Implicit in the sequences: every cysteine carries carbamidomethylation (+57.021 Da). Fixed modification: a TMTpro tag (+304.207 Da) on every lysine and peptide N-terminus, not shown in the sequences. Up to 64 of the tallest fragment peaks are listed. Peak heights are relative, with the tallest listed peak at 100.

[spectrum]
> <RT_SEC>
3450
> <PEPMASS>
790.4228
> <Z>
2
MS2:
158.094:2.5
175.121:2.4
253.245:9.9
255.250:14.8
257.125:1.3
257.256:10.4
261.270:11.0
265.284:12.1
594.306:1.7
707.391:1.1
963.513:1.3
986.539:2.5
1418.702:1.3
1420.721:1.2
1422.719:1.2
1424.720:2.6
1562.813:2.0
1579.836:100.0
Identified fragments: 175.12 y1, 986.54 y10, 594.31 b3, 707.39 b4, 963.51 b6, 158.09 y1-NH3, 1579.84 parent
Possible sequences: {"SSDLQQVGGASAR": "90%"}
Precursor mass error: +1.5 ppm | Share of listed intensity explained: 62% | Backbone bonds with an ion: 4 of 12 | Measured neutral mass: 1578.831 Da | Termini: one end was not made by the enzyme

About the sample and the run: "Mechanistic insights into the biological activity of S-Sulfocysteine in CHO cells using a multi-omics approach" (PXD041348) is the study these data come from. The origin of the sample is Cricetulus griseus. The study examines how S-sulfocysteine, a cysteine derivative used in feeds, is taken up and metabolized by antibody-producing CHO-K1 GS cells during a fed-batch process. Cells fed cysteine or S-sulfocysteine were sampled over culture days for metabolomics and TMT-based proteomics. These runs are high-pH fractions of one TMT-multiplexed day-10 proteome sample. Experimental condition: run type: fraction series; strain: CHO-K1 GS; material: cells; extract: tryptic peptides, high pH reversed-phase fraction; fraction: fraction 2. Enzyme: trypsin. Recorded on timsTOF Pro.